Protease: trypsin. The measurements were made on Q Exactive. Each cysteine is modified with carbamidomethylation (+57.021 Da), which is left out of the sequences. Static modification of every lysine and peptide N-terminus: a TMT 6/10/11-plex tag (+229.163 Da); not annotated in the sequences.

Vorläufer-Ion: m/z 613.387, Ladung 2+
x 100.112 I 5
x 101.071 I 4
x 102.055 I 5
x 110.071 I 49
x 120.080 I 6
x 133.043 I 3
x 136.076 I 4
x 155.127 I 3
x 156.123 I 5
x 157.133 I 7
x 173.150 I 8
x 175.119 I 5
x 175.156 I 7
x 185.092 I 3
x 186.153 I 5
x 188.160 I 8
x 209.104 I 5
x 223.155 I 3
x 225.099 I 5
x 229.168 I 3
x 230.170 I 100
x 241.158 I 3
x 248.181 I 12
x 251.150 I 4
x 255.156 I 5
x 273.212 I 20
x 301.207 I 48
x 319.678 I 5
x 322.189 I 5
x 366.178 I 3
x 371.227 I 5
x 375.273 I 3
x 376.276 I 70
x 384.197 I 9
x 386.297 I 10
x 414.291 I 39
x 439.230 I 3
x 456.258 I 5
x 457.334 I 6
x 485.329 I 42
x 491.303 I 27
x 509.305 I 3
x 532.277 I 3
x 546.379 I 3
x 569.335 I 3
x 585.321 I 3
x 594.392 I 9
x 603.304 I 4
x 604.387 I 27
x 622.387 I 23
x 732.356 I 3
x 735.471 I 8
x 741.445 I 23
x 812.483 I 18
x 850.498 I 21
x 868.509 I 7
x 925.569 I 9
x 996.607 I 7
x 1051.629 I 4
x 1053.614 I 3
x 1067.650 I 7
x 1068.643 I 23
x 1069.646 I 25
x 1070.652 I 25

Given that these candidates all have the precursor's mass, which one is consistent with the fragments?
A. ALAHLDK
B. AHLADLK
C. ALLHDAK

Choice A, ALAHLDK.

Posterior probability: 99%
Peak assignments: 230.170 tag ion | 376.276 y1 | 110.071 immonium H | 301.207 b1 | 485.329 b3 | 414.291 b2 | 604.387 y3 | 491.303 y2 | 741.445 y4 | 622.387 b4 | 850.498 b6 | 273.212 a1 | 812.483 y5 | 386.297 a2 | 925.569 y6 | 594.392 a4 | 735.471 b5 | 457.334 a3 | 371.227 y4^2 | 322.189 int LAH | 209.104 int AH | 251.150 int HL | 223.155 int HL-CO | 366.178 int HLD